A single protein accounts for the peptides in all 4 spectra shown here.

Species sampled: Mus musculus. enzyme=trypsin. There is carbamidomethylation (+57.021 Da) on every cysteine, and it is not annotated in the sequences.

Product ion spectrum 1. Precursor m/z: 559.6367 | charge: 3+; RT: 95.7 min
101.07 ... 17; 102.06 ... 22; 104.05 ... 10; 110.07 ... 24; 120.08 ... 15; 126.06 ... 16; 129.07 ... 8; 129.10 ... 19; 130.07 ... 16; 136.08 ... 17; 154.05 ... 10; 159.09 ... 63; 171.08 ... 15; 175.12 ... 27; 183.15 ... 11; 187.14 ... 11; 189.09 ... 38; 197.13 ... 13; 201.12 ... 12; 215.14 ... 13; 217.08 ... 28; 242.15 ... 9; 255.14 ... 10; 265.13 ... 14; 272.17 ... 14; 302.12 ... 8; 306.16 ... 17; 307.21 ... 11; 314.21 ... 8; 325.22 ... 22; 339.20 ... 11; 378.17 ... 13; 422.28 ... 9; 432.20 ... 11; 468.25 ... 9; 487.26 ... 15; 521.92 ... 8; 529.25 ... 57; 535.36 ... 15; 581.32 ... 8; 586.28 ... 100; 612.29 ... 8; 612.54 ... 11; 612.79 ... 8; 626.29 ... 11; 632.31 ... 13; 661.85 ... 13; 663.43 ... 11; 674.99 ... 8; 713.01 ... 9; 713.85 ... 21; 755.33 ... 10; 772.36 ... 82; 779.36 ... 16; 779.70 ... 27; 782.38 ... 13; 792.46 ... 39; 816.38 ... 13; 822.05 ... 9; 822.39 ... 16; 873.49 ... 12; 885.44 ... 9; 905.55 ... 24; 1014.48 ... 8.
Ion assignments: y(5)+ = 586.28; y(6)+ = 772.36; imm W = 159.09; y(4)+ = 529.25; b(7)+ = 792.46; y(1)+ = 175.12; b(8)+ = 905.55; b(3)+ = 325.22; imm E = 102.06; imm Q = 101.07; b(5)+ = 535.36; y(2)+ = 272.17; y(4)++ = 265.13; y(6)-NH3++ = 378.17; int PV = 197.13; y(3)+ = 432.20; int PLQ = 339.20; b(3)-H2O+ = 307.21; y(2)-NH3+ = 255.14; y(6)-NH3+ = 755.33; y(7)+ = 885.44; int LQ = 242.15; int PLQE = 468.25; b(4)+ = 422.28; y(8)+ = 1014.48
Rank 1: KPVPLQELWGPCPR
Est. probability: 0.99

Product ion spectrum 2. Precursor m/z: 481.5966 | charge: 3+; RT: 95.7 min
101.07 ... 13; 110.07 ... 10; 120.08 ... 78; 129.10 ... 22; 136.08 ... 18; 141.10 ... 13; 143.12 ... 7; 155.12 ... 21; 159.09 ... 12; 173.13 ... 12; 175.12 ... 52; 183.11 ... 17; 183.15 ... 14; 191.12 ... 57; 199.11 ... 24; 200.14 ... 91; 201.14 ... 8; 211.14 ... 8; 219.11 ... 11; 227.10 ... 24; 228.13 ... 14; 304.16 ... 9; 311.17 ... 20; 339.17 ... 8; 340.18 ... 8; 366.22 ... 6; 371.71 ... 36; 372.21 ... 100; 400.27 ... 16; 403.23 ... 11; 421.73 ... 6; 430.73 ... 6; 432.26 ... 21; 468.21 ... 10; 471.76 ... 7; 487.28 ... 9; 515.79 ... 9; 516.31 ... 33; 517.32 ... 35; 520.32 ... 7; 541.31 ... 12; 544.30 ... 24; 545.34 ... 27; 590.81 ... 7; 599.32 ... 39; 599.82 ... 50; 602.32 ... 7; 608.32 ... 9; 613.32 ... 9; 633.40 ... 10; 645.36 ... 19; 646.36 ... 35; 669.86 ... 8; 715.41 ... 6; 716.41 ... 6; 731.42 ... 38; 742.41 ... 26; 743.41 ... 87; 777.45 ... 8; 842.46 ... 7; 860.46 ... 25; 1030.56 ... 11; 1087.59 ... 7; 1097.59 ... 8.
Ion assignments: a(2)+ = 200.14; y(1)+ = 175.12; y(10)-NH3++ = 599.82; y(10)-H2O++ = 599.32; y(5)+ = 731.42; y(4)+ = 545.34; y(6)+ = 860.46; y(9)++ = 544.30; y(3)+ = 432.26; b(2)+ = 228.13; imm Q = 101.07; imm W = 159.09; y(8)+ = 1030.56; y(10)++ = 608.32; y(8)++ = 515.79; y(7)++ = 487.28; y(2)+ = 304.16; b(3)-NH3+ = 339.17; y(6)-H2O+ = 842.46; y(9)+ = 1087.59; y(6)-H2O++ = 421.73; y(5)++ = 366.22; y(6)++ = 430.73
Rank 1: NIQGGLEWLKER
Est. probability: 0.99
Further peaks fit a co-eluting peptide: AFPELLDR, charge 2, m/z 480.76; its peaks: b(2)+ = 219.11; y(3)+ = 403.23; y(4)+ = 516.31; y(5)+ = 645.36; y(6)+ = 742.41

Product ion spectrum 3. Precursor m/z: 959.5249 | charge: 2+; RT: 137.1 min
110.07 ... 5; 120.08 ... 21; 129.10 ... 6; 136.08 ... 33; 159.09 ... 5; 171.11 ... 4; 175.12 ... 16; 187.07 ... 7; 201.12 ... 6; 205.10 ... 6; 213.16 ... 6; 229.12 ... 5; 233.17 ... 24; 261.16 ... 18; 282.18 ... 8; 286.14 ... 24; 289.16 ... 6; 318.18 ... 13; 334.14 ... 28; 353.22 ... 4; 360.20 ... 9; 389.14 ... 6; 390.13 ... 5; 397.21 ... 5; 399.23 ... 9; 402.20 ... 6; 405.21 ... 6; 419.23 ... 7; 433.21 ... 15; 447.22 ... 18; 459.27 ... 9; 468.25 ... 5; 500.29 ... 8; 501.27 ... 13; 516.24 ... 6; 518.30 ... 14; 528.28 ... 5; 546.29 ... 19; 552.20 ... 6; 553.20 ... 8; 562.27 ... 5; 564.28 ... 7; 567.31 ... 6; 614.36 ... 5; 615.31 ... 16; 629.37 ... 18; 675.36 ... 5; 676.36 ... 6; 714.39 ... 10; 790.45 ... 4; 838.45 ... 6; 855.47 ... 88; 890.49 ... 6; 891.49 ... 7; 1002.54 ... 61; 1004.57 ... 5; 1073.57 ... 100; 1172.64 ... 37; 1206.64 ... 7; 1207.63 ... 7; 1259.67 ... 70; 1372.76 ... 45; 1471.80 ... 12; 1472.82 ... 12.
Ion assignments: y(11)+ = 1073.57; y(9)+ = 855.47; y(13)+ = 1259.67; y(10)+ = 1002.54; y(14)+ = 1372.76; y(12)+ = 1172.64; int FGE = 334.14; int GEV = 286.14; a(2)+ = 233.17; imm F = 120.08; b(5)+ = 546.29; b(2)+ = 261.16; b(4)+ = 447.22; y(7)+ = 629.37; y(1)+ = 175.12; int FGEV = 433.21; b(3)+ = 318.18; y(5)+ = 459.27; y(4)+ = 360.20; y(9)-H2O++ = 419.23; int GE = 187.07; y(3)+ = 289.16; int VL = 213.16; int SVAF = 405.21; int FG = 205.10; int PEGIVA = 567.31; y(9)-NH3+ = 838.45; int LS = 201.12; int PEGI = 397.21; int EV = 229.12; b(5)-H2O+ = 528.28; int VA = 171.11
Rank 1: LFGEVLSVAFPEGIVAGGR
Est. probability: 0.99

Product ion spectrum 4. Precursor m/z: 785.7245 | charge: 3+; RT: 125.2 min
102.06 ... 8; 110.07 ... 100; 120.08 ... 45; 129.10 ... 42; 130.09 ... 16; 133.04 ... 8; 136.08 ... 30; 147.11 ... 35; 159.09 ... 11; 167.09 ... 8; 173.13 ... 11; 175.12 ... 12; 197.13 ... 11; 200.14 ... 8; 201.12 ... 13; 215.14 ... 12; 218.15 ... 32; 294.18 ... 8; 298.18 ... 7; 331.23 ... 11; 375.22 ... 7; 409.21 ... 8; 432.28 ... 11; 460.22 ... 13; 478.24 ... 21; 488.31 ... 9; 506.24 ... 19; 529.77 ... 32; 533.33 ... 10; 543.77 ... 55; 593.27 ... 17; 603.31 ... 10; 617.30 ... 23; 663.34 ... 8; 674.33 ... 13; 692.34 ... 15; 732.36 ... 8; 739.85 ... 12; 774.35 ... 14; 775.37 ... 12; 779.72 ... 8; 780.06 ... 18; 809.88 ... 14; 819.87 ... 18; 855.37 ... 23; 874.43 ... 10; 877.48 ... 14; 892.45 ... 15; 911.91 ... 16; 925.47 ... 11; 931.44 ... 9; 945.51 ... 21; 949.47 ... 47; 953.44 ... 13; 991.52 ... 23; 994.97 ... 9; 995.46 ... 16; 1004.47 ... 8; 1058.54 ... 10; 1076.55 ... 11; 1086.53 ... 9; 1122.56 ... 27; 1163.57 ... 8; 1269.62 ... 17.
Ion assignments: imm H = 110.07; b(11)++ = 543.77; b(10)+ = 949.47; imm F = 120.08; y(1)-H2O+ = 129.10; y(1)+ = 147.11; y(2)+ = 218.15; y(10)+ = 1122.56; b(12)++ = 617.30; b(16)++ = 855.37; y(9)+ = 991.52; a(5)+ = 478.24; b(5)+ = 506.24; b(15)++ = 819.87; precursor-NH3+++ = 780.06; b(6)+ = 593.27; y(11)+ = 1269.62; y(1)-NH3+ = 130.09; b(17)++ = 911.91; b(7)+ = 692.34; b(9)+ = 892.45; y(8)+ = 877.48; b(18)-H2O++ = 953.44; b(7)-H2O+ = 674.33; y(2)-NH3+ = 201.12; b(8)-H2O+ = 775.37; int LT = 215.14; b(14)++ = 739.85; y(3)+ = 331.23; y(17)++ = 925.47; a(2)+ = 197.13; y(4)+ = 432.28; b(9)-H2O+ = 874.43; a(11)+ = 1058.54; y(5)+ = 533.33; b(11)+ = 1086.53; b(19)-NH3++ = 1004.47; imm C(cam) = 133.04; y(13)++ = 732.36; precursor-H2O+++ = 779.72; y(2)-H2O+ = 200.14
Rank 1: [Gln->pyro-Glu]-QIGSHSVTVGHFMNCALTTLAK
Est. probability: 0.99

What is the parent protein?
Chloride channel protein ClC-Kb (Clcnkb, Q9WUB6).

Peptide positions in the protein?
KPVPLQELWGPCPR (14-27), NIQGGLEWLKER (31-42), LFGEVLSVAFPEGIVAGGR (439-457), QIGSHSVTVGHFMNCALTTLAK (539-560).

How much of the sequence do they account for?
Of 687 residues, they cover 67 (10%).